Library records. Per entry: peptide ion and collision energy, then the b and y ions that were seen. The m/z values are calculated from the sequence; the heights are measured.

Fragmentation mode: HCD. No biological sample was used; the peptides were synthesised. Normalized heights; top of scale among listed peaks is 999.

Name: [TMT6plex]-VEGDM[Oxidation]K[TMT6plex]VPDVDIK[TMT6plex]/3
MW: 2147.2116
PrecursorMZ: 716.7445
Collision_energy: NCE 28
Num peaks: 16
329.239 130 b1
376.276 130 y1
458.281 174 b2
489.360 565 y2
567.815 130 b6²⁺
604.387 87 y3
617.349 999 b7²⁺
630.330 478 b4
703.455 521 y4
723.389 695 b9²⁺
759.952 434 y9²⁺
772.923 43 b10²⁺
830.437 348 b11²⁺
845.976 87 y11²⁺
910.497 87 y12²⁺
915.535 434 y6

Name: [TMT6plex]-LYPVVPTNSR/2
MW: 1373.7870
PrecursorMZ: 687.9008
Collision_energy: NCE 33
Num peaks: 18
175.119 120 y1
262.151 30 y2
343.254 999 b1
376.194 20 y3
435.246 20 y8²⁺
506.318 759 b2
516.777 20 y9²⁺
574.294 220 y5
603.370 30 b3
673.363 80 y6
702.439 200 b4
772.431 40 y7
801.507 300 b5
869.484 689 y8
999.608 10 b7
1032.547 320 y9
1113.651 10 b8
1200.683 20 b9

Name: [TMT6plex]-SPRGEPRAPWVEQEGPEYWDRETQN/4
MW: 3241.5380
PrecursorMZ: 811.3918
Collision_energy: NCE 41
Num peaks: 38
133.061 529 y1
261.119 90 y2
285.682 300 b3²⁺
314.192 60 b4²⁺
317.202 629 b1
337.196 200 b7³⁺
360.875 20 b8³⁺
362.167 60 y3
378.714 919 b5²⁺
393.226 100 b9³⁺
427.240 40 b6²⁺
455.253 450 b10³⁺
488.275 350 b11³⁺
505.291 330 b7²⁺
531.290 999 b12³⁺
540.809 110 b8²⁺
570.356 130 b3
573.976 839 b13³⁺
589.336 70 b9²⁺
616.990 509 b14³⁺
627.378 60 b4
635.997 739 b15³⁺
647.311 519 y5
682.375 350 b10²⁺
731.909 240 b11²⁺
756.420 609 b5
762.338 340 y6
796.431 859 b12²⁺
853.473 90 b6
860.460 260 b13²⁺
924.981 380 b14²⁺
948.417 509 y7
953.492 460 b15²⁺
1066.540 220 b17²⁺
1111.480 300 y8
1240.523 80 y9
1337.576 80 y10
1394.597 50 y11

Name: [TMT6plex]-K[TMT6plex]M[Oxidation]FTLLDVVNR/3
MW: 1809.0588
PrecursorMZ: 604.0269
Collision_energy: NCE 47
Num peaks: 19
175.119 719 y1
289.162 130 y2
294.218 230 b1²⁺
367.735 40 b2²⁺
388.230 130 y3
441.270 50 b3²⁺
487.299 999 y4
491.793 70 b4²⁺
548.335 40 b5²⁺
587.428 70 b1
602.326 140 y5
604.878 20 b6²⁺
662.391 70 b7²⁺
715.410 90 y6
734.464 30 b2
761.459 30 b9²⁺
828.494 200 y7
929.541 40 y8
1076.610 40 y9

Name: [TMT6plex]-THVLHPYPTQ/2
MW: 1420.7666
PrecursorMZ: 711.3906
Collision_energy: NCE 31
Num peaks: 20
147.076 190 y1
248.124 130 y2
331.218 40 b1
345.177 999 y3
409.248 569 b5²⁺
457.774 180 b6²⁺
468.277 110 b2
508.240 90 y4
539.306 519 b7²⁺
567.345 250 b3
587.832 30 b8²⁺
605.293 310 y5
638.356 90 b9²⁺
680.429 509 b4
742.352 40 y6
817.488 669 b5
855.436 20 y7
914.541 40 b6
1077.604 280 b7
1091.563 20 y9

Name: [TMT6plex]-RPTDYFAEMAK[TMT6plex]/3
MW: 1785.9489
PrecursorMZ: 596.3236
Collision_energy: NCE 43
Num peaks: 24
193.639 20 b1²⁺
224.160 10 y2²⁺
289.680 10 y3²⁺
292.690 30 b3²⁺
350.203 999 b4²⁺
376.276 360 y1
386.271 100 b1
431.735 160 b5²⁺
447.313 470 y2
505.269 200 b6²⁺
540.787 140 b7²⁺
578.353 260 y3
584.372 10 b3
605.309 150 b8²⁺
670.829 10 b9²⁺
699.399 280 b4
707.396 150 y4
778.433 140 y5
862.462 80 b5
925.501 30 y6
1009.530 40 b6
1080.568 20 b7
1088.565 30 y7
1209.610 40 b8